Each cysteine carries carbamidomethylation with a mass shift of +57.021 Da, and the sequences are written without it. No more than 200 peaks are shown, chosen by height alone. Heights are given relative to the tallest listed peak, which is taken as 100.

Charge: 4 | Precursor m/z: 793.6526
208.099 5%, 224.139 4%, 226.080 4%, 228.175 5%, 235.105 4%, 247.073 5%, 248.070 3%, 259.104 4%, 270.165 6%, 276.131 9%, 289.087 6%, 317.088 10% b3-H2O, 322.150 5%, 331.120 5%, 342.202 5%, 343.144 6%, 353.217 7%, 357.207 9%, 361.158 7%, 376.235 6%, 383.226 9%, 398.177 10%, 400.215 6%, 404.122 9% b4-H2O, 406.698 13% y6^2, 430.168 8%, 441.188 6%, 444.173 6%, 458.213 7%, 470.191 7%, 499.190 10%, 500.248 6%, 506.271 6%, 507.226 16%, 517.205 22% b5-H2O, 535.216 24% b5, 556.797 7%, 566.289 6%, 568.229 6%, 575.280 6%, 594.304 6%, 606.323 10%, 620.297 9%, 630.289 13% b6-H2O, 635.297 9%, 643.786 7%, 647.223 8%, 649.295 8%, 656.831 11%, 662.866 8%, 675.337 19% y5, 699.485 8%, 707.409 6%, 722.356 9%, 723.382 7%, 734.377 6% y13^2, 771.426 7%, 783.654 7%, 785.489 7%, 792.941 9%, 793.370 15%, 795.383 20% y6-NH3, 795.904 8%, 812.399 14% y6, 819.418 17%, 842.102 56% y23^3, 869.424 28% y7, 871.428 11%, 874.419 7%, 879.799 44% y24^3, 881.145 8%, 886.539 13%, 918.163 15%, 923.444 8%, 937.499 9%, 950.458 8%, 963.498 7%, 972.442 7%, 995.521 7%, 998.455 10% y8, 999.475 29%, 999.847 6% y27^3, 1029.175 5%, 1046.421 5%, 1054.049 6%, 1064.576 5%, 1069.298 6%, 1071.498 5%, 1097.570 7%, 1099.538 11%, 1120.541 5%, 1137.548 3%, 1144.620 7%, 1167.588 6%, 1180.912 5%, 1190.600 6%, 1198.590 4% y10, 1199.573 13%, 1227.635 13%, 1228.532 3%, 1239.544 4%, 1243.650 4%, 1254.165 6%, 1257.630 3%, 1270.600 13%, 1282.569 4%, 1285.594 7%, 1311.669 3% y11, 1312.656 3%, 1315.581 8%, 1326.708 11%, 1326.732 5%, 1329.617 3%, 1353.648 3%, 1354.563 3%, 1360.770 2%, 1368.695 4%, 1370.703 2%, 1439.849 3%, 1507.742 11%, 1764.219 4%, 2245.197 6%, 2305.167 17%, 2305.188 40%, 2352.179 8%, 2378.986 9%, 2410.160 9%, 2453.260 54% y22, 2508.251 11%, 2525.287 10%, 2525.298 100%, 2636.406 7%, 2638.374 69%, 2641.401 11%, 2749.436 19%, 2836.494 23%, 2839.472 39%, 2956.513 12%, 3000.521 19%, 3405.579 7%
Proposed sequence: SSCSLIAFNSDRPGVLGVISLEGHEENKR, 90%
Explained intensity: 23%; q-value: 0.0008; Measured neutral mass: 3170.581 Da

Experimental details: The origin of the sample is Mus musculus. Conditions of this sample: material: sperm from caudal epididymis; time: 8 weeks old; multiplexed genotypes: Tmem232 knockout and wild type. Protein cleavage by trypsin. These spectra were measured on timsTOF Pro. Fragments with a clear isotope pattern were recalculated as singly charged ions.